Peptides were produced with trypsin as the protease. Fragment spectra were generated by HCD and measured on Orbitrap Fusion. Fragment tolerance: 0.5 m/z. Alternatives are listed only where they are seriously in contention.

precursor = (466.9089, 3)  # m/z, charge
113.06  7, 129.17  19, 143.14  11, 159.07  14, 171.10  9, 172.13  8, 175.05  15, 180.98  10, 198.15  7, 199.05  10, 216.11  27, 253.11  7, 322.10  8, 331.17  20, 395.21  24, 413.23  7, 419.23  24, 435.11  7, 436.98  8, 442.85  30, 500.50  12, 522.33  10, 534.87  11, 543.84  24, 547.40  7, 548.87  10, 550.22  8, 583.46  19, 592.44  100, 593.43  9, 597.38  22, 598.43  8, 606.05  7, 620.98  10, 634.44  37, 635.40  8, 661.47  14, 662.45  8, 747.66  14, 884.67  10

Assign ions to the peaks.
y1 +R (175.05), y2 +F (322.10), y3 +P (419.23), y4 +K (547.40), y5 +S (634.44), y6 +L (747.66), y7 +H (884.67), y7 2+ (442.85), y8 2+ +D (500.50), y9 2+ +S (543.84), y10 2+ +P (592.44), b2 +TN (216.11), y9-H2O 2+ (534.87), y10-H2O 2+ (583.46), b2-H2O (198.15), b2-NH3 (199.05), y5 isotope (635.40)

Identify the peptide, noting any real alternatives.
TNPSDHLSKPFR (prob. 0.99)

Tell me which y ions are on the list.
y1, y2, y3, y4, y5, y6, y7, y8, y9 and y10.

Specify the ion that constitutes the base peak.
The identity of the m/z 592.44 peak is y10 2+: the last 10 residues (PSDHLSKPFR), charge 2+.

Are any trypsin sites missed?
There are none.

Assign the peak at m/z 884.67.
At m/z 884.67 the ion is y7, which denotes the last 7 residues (HLSKPFR), charge 1+.